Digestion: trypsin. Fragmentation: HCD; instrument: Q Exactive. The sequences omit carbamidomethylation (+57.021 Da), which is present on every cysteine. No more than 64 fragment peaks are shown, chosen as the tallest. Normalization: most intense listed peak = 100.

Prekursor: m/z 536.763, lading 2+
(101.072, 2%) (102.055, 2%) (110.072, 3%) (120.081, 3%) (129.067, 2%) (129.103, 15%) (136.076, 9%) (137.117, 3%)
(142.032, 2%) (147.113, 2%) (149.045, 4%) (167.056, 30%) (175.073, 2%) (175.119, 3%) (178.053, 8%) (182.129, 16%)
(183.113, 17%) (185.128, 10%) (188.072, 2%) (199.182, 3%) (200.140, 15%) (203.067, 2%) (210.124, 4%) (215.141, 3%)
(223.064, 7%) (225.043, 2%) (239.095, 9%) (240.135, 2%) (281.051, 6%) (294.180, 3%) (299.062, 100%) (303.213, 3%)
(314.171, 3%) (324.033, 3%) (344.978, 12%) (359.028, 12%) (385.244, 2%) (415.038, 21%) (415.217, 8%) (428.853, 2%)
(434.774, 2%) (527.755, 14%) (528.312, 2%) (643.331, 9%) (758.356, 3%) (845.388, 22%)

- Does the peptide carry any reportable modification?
  Yes, it is modified: a heavy SILAC label on R9.

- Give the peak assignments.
  - 185.128: y1
- 314.171: y2
- 415.217: y3
- 643.331: y5
- 758.356: y6
- 845.388: y7
- 210.124: b2-H2O
- 101.072: a1
- 200.140: a2
- 527.755: precursor-H2O^2
- 102.055: immonium E

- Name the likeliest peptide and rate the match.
    QVSDDLTER[Label:13C(6)15N(4)] (0.99)

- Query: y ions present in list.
  y1, y2, y3, y5, y6 and y7.